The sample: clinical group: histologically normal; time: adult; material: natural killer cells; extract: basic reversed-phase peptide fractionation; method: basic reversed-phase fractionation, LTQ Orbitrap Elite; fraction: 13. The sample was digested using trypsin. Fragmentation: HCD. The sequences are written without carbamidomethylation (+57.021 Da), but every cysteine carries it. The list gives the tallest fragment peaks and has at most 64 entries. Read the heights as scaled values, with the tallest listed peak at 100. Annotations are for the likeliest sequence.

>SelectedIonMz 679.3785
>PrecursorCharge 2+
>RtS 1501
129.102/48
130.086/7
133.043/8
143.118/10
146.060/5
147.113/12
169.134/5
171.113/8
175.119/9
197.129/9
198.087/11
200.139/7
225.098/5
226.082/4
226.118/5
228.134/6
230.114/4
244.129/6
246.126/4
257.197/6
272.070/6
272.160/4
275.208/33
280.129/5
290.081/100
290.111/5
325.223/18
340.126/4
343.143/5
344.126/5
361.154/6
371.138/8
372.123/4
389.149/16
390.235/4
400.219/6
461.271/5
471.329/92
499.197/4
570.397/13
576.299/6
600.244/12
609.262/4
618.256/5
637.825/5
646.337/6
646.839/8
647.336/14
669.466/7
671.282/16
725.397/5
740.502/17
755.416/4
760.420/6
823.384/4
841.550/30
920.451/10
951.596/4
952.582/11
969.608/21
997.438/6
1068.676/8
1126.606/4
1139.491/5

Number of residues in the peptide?
The peptide has 12 residues.

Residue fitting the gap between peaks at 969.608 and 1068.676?
A gap of 99.068 fits valine (V), residue mass 99.068.

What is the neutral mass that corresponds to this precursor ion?
The neutral mass is 1356.742 Da, from (m/z − 1.00728) × 2.

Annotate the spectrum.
{"129.102": "y1-H2O+", "130.086": "y1-NH3+", "143.118": "internal-AV-CO", "147.113": "y1+", "169.134": "internal-VP-CO", "171.113": "internal-AV", "197.129": "internal-VP", "200.139": "internal-VQ-CO", "228.134": "internal-VQ", "230.114": "internal-QT", "257.197": "y2-H2O+", "272.070": "b2-H2O+", "272.160": "internal-TAV", "275.208": "y2+", "290.081": "b2+", "325.223": "internal-PVK", "361.154": "a3+", "371.138": "b3-H2O+", "372.123": "b3-NH3+", "389.149": "b3+", "400.219": "internal-VQTA", "471.329": "y4+", "499.197": "b4-H2O+", "570.397": "y5+", "600.244": "b5-H2O+", "618.256": "b5+", "669.466": "y6+", "671.282": "b6-H2O+", "740.502": "y7+", "841.550": "y8+", "951.596": "y9-H2O+", "952.582": "y9-NH3+", "969.608": "y9+", "1068.676": "y10+"}

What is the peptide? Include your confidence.
(+43.01)-N(+0.98)MVQTAVVPVKK
Chance of being right: 99%